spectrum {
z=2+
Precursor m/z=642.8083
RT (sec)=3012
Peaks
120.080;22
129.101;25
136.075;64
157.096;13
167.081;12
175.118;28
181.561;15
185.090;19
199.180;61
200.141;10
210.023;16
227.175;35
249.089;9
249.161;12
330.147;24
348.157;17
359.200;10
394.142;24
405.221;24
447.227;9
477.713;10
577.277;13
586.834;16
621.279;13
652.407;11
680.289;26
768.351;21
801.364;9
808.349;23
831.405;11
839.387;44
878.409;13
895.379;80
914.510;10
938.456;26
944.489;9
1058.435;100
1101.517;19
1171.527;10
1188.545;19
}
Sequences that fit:
#1 ILYSQCGDVMR	99%
PTMs: none; Formula: C54H89N15O17S2; Theoretical neutral mass: 1283.6002 Da; Mass error: +1.4 ppm; Matched intensity: 50%; Bonds covered: 8 of 10; Precursor neutral mass: 1283.602 Da
Peak identities:
mz,ion
136.075,immonium Y
175.118,y1
199.180,a2
227.175,b2
405.221,y3
577.277,y5
680.289,y6
808.349,y7
895.379,y8
1058.435,y9
1171.527,y10

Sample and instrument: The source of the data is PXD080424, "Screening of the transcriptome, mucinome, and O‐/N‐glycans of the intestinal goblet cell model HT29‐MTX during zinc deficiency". Organism of origin: Homo sapiens. Digestion was done with trypsin. MS/MS on Orbitrap Eclipse, fragmentation by HCD.